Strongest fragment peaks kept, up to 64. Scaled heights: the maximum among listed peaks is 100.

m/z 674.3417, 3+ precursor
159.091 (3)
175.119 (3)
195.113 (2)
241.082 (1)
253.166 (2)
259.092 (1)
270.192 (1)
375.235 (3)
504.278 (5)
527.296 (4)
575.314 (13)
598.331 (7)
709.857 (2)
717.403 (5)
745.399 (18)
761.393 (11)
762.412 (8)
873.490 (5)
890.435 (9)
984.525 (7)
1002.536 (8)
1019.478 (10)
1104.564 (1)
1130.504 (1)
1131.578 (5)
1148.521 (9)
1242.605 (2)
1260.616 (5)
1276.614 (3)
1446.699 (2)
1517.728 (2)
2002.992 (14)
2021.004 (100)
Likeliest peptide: IRQEAFKEEEWAETVR
Assignment confidence: 99%
Mods: none
Cleavages seen: 12 of 15
Protein: NIPSNAP domain-containing protein (NEMVEDRAFT_v1g186249, A7S6D8)
Residues: 203-218
Taxon: Nematostella vectensis
Residues whose order the peaks leave open: I1-R2, Q3-E4, T14-V15
Fragment assignments:
159.091 (3) [immonium W]
175.119 (3) [y1]
195.113 (2) [n/a]
241.082 (1) [internal EE-H2O]
253.166 (2) [b2-NH3]
259.092 (1) [internal EE]
270.192 (1) [b2]
375.235 (3) [y3]
504.278 (5) [y4]
527.296 (4) [b4]
575.314 (13) [y5]
598.331 (7) [b5]
709.857 (2) [n/a]
717.403 (5) [a6]
745.399 (18) [b6]
761.393 (11) [y6]
762.412 (8) [n/a]
873.490 (5) [b7]
890.435 (9) [y7]
984.525 (7) [b8-H2O]
1002.536 (8) [b8]
1019.478 (10) [y8]
1104.564 (1) [n/a]
1130.504 (1) [y9-H2O]
1131.578 (5) [b9]
1148.521 (9) [y9]
1242.605 (2) [b10-H2O]
1260.616 (5) [b10]
1276.614 (3) [y10]
1446.699 (2) [b11]
1517.728 (2) [b12]
2002.992 (14) [n/a]
2021.004 (100) [precursor]

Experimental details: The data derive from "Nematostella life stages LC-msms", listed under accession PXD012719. Organism(s): Nematostella vectensis. Protein cleavage by trypsin. Note that the instrument was Q Exactive. Charge deconvolution was applied to those fragments whose charge was readable.